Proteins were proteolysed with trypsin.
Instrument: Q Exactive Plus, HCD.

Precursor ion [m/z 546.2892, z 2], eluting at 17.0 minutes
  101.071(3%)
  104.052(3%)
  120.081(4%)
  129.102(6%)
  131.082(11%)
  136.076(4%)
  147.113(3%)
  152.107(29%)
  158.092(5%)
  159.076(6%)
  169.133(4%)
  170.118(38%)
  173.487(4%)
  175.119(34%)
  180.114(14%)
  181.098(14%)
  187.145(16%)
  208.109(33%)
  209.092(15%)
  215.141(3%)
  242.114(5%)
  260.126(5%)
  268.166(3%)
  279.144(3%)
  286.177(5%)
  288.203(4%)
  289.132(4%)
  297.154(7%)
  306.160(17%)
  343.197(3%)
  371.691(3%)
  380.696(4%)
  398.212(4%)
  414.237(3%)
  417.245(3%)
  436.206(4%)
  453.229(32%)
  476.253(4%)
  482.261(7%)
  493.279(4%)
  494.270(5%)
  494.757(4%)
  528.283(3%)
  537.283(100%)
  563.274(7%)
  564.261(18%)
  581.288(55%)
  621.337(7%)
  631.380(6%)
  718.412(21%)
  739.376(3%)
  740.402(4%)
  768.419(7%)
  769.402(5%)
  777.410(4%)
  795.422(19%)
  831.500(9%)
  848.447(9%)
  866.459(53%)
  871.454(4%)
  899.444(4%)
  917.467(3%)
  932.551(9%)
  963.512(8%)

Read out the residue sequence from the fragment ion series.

Since the precursor at m/z 546.2892 has charge 2+, its neutral mass is 1090.564 Da.

y ions read from the C-terminal end; the starting point is water plus a proton (19.018):
y1 175.119: +156.101 = R
y2 306.160: +131.041 = M
y3 453.229: +147.069 = F
y4 581.288: +128.059 = Q
y ion 795.422: +214.134 = a mass that would fit L/I + T
y ion 866.459: +71.037 = A
y ion 963.512: +97.053 = P
Mass difference, last y ion to MH+: 128.06 = Q

So far the sequence reads QPA{214.134}QFMR, with masses in place of the unread parts.

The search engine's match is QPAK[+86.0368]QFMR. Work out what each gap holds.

Gap 214.134 -> K[+86.0368] (214.132)
Calculated mass 1090.559 Da; observed 1090.564 Da.

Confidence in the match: probable, 90%
Peak labels:
ion	m/z
a1	101.071
imm(M)	104.052
imm(F)	120.081
y1-NH3	158.092
y1	175.119
b2-H2O	208.109
b2-NH3	209.092
b3-H2O	279.144
internal AK[+86.0368]	286.177
y2-NH3	289.132
b3	297.154
y2	306.160
internal K[+86.0368]Q	343.197
y5++	398.212
internal AK[+86.0368]Q	414.237
y3-NH3	436.206
y3	453.229
y7++	482.261
b4-H2O	493.279
parent-H2O++	537.283
y4-H2O	563.274
y4-NH3	564.261
y4	581.288
b5-H2O	621.337
y5	795.422
y6	866.459
b7-H2O	899.444
y7	963.512